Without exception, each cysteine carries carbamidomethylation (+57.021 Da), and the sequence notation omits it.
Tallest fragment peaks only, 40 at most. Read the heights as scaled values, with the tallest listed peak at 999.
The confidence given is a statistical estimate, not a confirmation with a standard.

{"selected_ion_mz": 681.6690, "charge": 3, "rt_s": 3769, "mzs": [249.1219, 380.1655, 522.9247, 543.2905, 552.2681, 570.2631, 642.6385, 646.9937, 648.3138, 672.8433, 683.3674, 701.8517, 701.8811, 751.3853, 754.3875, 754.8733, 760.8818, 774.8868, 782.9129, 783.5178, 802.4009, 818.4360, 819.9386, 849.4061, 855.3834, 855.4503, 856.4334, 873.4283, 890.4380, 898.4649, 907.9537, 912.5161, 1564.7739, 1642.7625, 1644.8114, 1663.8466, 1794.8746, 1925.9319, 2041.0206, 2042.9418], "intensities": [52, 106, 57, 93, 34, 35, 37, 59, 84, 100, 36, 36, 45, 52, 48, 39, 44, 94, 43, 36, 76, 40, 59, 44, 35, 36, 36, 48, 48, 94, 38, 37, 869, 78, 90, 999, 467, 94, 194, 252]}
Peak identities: 249.1219 = y2 +MV; 380.1655 = y3 +M; 672.8433 = b11 2+; 754.3875 = b12 2+ +Y; 1564.7739 = b13 +G; 1663.8466 = b14 +V; 1794.8746 = b15 +M; 1925.9319 = b16 +M; 849.4061 = y14-NH3 2+
Shortlist:
* AKEILHTQYPYYGVMMV (45%)

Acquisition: Proteins were digested with trypsin.